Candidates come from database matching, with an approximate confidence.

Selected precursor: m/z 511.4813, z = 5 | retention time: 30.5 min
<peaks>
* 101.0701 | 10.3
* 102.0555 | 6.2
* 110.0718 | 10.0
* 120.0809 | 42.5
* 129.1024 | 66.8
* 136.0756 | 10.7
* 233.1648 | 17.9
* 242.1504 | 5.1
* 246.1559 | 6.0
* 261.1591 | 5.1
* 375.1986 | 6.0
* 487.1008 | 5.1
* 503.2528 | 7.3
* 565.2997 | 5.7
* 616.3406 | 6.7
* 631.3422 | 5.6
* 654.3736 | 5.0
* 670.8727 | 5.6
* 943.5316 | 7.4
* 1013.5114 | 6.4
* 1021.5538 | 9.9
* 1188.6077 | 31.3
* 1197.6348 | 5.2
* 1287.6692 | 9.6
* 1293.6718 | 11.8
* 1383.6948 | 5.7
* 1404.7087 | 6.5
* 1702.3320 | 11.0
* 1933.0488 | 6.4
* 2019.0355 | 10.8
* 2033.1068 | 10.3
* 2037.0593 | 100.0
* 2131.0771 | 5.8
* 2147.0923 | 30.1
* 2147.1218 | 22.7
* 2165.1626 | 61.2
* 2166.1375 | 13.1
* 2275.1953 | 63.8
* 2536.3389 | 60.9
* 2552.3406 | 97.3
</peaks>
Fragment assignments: 246.1559 [y2 +AR]; 375.1986 [y3 +E]; 503.2528 [y4 +Q]; 616.3406 [y5 +I]; 943.5316 [y8 +AKQ]; 1383.6948 [y12]; 2037.0593 [y18]; 2019.0355 [y18-H2O]; 2147.1218 [y19-H2O]; 2033.1068 [b18-H2O]; 101.0701 [immonium Q]; 102.0555 [immonium E]; 120.0809 [immonium F]
Proposed peptide: KFLQPGSQRKPPMDAKQIQEAR 0.90
Elemental formula: C111H185N35O32S; Monoisotopic mass: 2552.3646 Da; Share of listed intensity explained: 30%; Bonds covered: 7 of 21; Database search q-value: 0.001; Neutral mass: 2552.370 Da; Order taken from the database: K1-Q4, P5-K10, P11-D14, A15-Q17, A21-R22

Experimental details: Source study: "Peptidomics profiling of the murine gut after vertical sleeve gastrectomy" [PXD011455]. In terms of species, the sample is from Mus musculus. Proteolytic digestion was not part of the sample preparation. MS/MS acquired on Q Exactive.